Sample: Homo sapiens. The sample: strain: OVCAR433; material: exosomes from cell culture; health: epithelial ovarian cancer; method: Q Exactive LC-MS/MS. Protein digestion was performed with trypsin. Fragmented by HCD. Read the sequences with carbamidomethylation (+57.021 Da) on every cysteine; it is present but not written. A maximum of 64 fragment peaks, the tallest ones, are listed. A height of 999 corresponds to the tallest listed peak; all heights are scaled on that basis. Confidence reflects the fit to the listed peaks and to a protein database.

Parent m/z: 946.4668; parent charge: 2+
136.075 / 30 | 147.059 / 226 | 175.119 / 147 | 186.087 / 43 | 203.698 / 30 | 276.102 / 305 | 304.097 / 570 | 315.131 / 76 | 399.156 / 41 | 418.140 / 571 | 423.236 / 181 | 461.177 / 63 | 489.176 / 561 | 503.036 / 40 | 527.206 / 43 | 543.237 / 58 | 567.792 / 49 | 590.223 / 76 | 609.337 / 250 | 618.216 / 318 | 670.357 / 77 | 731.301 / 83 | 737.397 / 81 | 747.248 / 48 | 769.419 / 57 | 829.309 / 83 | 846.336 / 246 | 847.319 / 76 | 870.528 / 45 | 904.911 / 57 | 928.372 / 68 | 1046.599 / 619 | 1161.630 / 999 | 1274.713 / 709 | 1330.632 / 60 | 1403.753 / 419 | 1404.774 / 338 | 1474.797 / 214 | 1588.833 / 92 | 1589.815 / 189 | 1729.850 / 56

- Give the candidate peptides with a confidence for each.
  (+43.01)-MENAELDVPIQSVFTR
Conf.: 99%

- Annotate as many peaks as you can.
  175.119 is y(1)+ | 423.236 is y(3)+ | 609.337 is y(5)+ | 737.397 is y(6)+ | 1046.599 is y(9)+ | 1161.630 is y(10)+ | 1274.713 is y(11)+ | 1403.753 is y(12)+ | 1474.797 is y(13)+ | 1588.833 is y(14)+ | 304.097 is b(2)+ | 418.140 is b(3)+ | 489.176 is b(4)+ | 618.216 is b(5)+ | 731.301 is b(6)+ | 846.336 is b(7)+ | 829.309 is b(7)-NH3+ | 928.372 is b(8)-NH3+ | 147.059 is a(1)+ | 276.102 is a(2)+ | 590.223 is a(5)+ | 186.087 is internal NA | 315.131 is internal ENA

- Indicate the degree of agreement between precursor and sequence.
  Theoretical m/z = 946.4646, thus error = +2.4 ppm.

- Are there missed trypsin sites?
  No site was missed.

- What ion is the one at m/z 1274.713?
  It is y(11)+ at m/z 1274.713: the last 11 residues (LDVPIQSVFTR), charge 1+.

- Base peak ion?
  The ion y(10)+ accounts for m/z 1161.630: the last 10 residues (DVPIQSVFTR), charge 1+.